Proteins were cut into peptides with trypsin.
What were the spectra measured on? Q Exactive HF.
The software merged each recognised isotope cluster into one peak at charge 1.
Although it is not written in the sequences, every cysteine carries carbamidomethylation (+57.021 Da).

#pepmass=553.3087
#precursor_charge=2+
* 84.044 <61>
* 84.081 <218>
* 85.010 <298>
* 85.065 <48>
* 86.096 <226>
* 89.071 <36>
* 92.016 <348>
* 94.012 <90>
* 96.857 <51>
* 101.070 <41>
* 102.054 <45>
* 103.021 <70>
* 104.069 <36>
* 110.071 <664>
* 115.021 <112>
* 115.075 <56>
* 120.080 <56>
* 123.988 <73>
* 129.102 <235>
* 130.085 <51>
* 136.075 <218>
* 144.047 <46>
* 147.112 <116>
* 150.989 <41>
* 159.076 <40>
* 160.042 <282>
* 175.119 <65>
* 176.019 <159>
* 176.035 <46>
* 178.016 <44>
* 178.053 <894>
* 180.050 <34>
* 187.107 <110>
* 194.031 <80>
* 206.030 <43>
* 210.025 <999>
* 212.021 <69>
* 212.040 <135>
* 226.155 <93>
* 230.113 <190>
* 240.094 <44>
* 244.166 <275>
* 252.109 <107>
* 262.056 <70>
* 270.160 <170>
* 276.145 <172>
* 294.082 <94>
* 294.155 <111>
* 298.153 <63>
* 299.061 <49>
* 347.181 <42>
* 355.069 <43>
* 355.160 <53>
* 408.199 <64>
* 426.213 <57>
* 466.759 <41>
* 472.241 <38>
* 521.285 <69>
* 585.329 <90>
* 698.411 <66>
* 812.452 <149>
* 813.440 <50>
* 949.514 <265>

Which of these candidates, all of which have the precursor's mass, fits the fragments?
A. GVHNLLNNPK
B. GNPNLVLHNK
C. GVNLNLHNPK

Which one? A, GVHNLLNNPK. The counts of b and y ions that match are 9 for A, 1 for B and 3 for C.

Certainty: almost certain
Peak identities:
  84.081 imm K-17
  86.096 imm L/I
  110.071 imm H
  129.102 a2
  130.085 y1-17
  147.112 y1
  226.155 y2-18
  244.166 y2
  276.145 b3-18
  294.155 b3
  408.199 b4
  466.759 y8-17^2
  472.241 y4
  521.285 b5
  585.329 y5
  698.411 y6
  812.452 y7
  949.514 y8